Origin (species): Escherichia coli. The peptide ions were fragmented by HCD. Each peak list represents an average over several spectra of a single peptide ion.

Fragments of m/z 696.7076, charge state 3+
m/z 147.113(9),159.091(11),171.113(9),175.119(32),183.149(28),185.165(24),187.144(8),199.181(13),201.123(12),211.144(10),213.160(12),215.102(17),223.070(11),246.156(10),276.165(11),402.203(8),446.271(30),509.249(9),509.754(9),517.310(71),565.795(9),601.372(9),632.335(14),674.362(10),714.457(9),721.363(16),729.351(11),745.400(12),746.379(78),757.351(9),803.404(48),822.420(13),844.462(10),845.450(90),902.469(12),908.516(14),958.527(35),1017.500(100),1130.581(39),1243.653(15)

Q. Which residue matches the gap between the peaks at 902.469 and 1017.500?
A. Here the gap is 115.031, a match for aspartate (D) with its residue mass of 115.027.

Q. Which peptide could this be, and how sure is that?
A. IRAEFGEVDILVNN[Deamidated]AGITR
Estimated confidence: 98%

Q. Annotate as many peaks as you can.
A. 175.12 [y(1)] | 276.17 [y(2)] | 446.27 [y(4)] | 517.31 [y(5)] | 632.34 [y(6)] | 746.38 [y(7)] | 845.45 [y(8)] | 958.53 [y(9)] | 674.36 [b(6)] | 803.40 [b(7)] | 402.20 [b(7)²⁺] | 902.47 [b(8)] | 1017.50 [b(9)] | 509.25 [b(9)²⁺] | 1130.58 [b(10)] | 565.80 [b(10)²⁺] | 1243.65 [b(11)] | 729.35 [y(7)-NH3] | 171.11 [int. GI] | 185.17 [int. LV-CO] | 213.16 [int. LV] | 215.10 [int. VD] | 509.75 [b(9)²⁺+i]